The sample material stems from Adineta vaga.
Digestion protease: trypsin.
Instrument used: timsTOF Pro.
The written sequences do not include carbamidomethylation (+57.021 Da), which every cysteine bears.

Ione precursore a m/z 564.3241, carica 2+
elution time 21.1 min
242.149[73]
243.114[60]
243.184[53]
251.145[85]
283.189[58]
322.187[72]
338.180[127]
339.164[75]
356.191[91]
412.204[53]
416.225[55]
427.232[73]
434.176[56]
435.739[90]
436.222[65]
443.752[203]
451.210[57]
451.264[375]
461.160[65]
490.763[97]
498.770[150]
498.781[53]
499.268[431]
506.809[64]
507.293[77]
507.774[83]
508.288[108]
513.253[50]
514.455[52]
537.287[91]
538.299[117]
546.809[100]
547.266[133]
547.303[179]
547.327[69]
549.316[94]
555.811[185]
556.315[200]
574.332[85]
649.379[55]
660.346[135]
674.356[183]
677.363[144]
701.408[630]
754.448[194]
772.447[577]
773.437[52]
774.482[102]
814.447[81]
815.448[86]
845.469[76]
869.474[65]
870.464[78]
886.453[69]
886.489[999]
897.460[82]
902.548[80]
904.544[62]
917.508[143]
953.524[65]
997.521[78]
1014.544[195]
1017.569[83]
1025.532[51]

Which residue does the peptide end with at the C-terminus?
It is arginine (R).

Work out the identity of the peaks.
b2 (242.15) | int(AHL) (322.19) | y2 (338.18) | b3-17 (339.16) | b3 (356.19) | b4 (427.23) | y7^2 (443.75) | y3 (451.26) | y8-17^2 (499.27) | y8^2 (507.77) | b5-17 (547.27) | y4-17 (547.33) | p-17^2 (555.81) | p-17^2 iso1 (556.32) | a6 (649.38) | b6-17 (660.35) | b6 (677.36) | y5 (701.41) | y6 (772.45) | b7-17 (773.44) | y7-17 (869.47) | y7 (886.49) | b8 (953.52) | y8-17 (997.52) | y8 (1014.54)

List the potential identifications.
LQNAHLLYR - high

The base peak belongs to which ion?
The identity of the m/z 886.489 peak is y7: the last 7 residues (NAHLLYR), charge 1+.

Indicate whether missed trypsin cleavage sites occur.
None present.

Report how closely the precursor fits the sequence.
theoretical_mz=564.3196; error=+7.9 ppm.